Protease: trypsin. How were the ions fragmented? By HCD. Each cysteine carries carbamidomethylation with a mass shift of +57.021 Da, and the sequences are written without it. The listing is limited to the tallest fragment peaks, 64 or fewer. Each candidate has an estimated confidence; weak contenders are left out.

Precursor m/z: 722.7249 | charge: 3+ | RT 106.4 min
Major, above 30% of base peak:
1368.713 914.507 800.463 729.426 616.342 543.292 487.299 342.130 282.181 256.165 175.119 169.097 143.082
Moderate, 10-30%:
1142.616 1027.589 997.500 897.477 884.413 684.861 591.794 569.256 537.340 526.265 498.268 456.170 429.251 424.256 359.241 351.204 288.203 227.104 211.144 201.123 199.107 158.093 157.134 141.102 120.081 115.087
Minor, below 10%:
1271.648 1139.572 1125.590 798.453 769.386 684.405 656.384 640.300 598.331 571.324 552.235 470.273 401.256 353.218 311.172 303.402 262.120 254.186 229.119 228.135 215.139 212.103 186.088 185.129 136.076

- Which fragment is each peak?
  616.34: y5, 729.43: y6, 914.51: y8, 169.10: internal-PA, 800.46: y7, 487.30: y4, 282.18: internal-ALP, 175.12: y1, 543.29: internal-PAIFN, 342.13: internal-PED, 256.17: b3, 143.08: b2, 1368.71: y12, 424.26: b5, 1142.62: y10, 120.08: imm(F), 211.14: internal-LP, 359.24: y3, 288.20: y2, 429.25: internal-PAIF, 115.09: a2, 537.34: b6, 1027.59: y9, 569.26: internal-PEDLN, 227.10: internal-PE, 141.10: internal-PA-CO, 201.12: internal-DL-CO, 157.13: internal-AL-CO, 158.09: y1-NH3, 199.11: internal-PE-CO, 684.86: y12^2, 897.48: y8-NH3, 456.17: internal-NPED, 798.45: b8, 185.13: internal-AL, 598.33: y5-H2O, 262.12: internal-FN, 684.41: b7, 1125.59: y10-NH3, 228.14: internal-LN, 353.22: b4, 470.27: y4-NH3, 212.10: internal-NP, 229.12: internal-DL, 186.09: internal-NA, 1139.57: b11, 1271.65: y11

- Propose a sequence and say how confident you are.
  AALPAIFNPEDLNALEQALR
Confidence in the match: confident, 99%

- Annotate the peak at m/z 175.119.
  It is y1 at m/z 175.119: the last residue (R), charge 1+.

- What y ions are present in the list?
  y1, y2, y3, y4, y5, y6, y7, y8, y9, y10, y11 and y12.

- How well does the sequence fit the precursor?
  From the calculated m/z, 722.7233, an error of +2.2 ppm follows.

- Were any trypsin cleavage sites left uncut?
  It has none.